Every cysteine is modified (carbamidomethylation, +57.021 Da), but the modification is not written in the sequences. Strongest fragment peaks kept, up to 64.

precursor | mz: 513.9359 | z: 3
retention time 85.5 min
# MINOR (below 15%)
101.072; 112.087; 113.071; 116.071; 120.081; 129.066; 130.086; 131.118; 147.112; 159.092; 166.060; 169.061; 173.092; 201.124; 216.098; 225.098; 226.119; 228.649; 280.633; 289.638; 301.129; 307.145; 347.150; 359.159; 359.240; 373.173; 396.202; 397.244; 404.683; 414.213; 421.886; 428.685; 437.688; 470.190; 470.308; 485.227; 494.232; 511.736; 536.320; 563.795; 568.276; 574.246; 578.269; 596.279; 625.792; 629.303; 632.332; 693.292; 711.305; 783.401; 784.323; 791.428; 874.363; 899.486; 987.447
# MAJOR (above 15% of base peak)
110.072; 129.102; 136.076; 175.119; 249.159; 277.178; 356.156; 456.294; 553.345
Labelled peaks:
y1+	175.119
y3+	359.240
y4+	456.294
y4++	228.649
y5+	553.345
y5++	277.178
y7+	783.401
y10++	563.795
y11++	632.332
y11+++	421.886
b3+	414.213
b5+	629.303
b8+	987.447
b8++	494.232
y5-NH3+	536.320
b3-H2O+	396.202
b8-H2O++	485.227
a2+	249.159
int(SQ)	216.098
int(HS)	225.098
int(YH)	301.129
int(KDD)	359.159
imm. Q	101.072
imm. H	110.072
imm. R-NH3	112.087
imm. Y	136.076
Peptide candidates: {"LYHSQKDDPPLAR": "very high, 99%"}
Mods: none; Calculated mass: 1538.7841 Da; Precursor error: +1.1 ppm; Explained intensity: 62%; Cleavages seen: 8 of 12; Protein match: Dynein axonemal heavy chain 8 (DNAH8, Q96JB1); Protein positions: 497-509; Species: Homo sapiens; Observed mass: 1538.786 Da

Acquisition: Taxonomy: Homo sapiens. The sample: material: ejaculated spermatozoa. Cleavage enzyme: trypsin. Acquired with HCD fragmentation.